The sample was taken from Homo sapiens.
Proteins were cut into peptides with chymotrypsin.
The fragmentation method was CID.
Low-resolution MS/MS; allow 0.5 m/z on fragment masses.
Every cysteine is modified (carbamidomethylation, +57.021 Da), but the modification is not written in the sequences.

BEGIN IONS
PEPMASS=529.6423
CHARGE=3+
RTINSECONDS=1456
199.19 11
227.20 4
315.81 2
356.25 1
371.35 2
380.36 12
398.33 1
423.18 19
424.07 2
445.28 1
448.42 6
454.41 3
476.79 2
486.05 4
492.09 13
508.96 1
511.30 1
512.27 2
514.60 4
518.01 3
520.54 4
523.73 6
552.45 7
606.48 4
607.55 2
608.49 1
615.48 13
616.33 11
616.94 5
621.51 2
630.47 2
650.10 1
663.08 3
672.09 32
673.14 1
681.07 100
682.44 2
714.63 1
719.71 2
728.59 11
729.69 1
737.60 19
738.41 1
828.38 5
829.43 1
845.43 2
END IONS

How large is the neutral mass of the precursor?
1585.905 Da, where the mass equals 3 times (m/z − 1.00728).

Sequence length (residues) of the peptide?
The peptide has 13 residues.

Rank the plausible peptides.
LIEKTNEERKTLL (almost certain)

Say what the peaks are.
[(199.19, "a_2"), (315.81, "y_5++"), (371.35, "y_6-H2O++"), (380.36, "y_6++"), (454.41, "y_11+++"), (492.09, "y_12+++"), (523.73, "p-H2O+++"), (552.45, "y_9++"), (621.51, "b_10++"), (672.09, "b_11++"), (681.07, "y_11++"), (728.59, "b_12++ or y_12-H2O++"), (737.60, "y_12++"), (828.38, "b_7"), (829.43, "b_7 isotope")]

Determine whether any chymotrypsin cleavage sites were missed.
Cleavage was missed after L1 and L12, for a total of 2.

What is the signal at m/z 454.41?
That peak, m/z 454.41, is y_11+++: the last 11 residues (EKTNEERKTLL), charge 3+.